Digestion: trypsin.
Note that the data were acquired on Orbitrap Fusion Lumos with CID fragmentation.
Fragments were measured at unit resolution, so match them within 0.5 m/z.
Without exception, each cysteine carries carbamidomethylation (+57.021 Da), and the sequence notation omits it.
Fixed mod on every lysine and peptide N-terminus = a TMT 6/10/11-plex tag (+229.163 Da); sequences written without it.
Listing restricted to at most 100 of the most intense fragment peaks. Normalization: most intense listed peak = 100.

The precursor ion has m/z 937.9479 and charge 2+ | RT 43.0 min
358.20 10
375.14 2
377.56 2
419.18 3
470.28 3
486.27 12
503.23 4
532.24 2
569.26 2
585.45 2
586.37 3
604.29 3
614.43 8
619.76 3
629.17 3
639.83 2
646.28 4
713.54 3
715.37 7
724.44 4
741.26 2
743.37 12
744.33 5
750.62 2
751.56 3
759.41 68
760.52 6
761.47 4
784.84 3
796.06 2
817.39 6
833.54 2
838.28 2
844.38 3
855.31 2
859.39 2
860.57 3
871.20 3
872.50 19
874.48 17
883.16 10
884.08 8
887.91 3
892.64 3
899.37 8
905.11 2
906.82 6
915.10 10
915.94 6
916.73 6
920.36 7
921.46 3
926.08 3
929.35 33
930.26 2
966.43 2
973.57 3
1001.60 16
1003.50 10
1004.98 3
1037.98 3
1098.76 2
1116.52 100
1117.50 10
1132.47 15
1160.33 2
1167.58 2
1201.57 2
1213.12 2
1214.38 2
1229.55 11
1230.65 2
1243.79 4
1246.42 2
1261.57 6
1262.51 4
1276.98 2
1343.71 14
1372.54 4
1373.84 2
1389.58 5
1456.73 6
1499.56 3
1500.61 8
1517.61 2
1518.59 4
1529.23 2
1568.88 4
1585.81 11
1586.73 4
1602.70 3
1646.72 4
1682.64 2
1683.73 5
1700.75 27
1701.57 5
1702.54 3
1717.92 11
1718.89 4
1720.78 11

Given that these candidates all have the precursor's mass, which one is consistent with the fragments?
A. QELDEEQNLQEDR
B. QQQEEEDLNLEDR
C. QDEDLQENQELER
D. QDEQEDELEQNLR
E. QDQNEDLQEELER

QQQEEEDLNLEDR, listed as B.

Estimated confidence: almost certain, 99%
Fragment annotation:
| m/z | ion |
|---|---|
| 419.18 | y3 |
| 532.24 | y4 |
| 646.28 | y5 |
| 759.41 | y6 |
| 874.48 | y7 |
| 1003.50 | y8 |
| 1132.47 | y9 |
| 1261.57 | y10 |
| 1389.58 | y11 |
| 1517.61 | y12 |
| 358.20 | b1 |
| 486.27 | b2 |
| 614.43 | b3 |
| 743.37 | b4 |
| 872.50 | b5 |
| 1001.60 | b6 |
| 1116.52 | b7 |
| 1229.55 | b8 |
| 1343.71 | b9 |
| 1456.73 | b10 |
| 1585.81 | b11 |
| 1700.75 | b12 |
| 1683.73 | b12-NH3 |
| 586.37 | a3 |
| 715.37 | a4 |
| 844.38 | a5 |
| 1201.57 | a8 |
| 929.35 | p-H2O²⁺ |
| 744.33 | b4 iso1 |
| 760.52 | y6 iso1 |
| 1117.50 | b7 iso1 |
| 1230.65 | b8 iso1 |
| 1262.51 | y10 iso1 |
| 1586.73 | b11 iso1 |
| 1701.57 | b12 iso1 |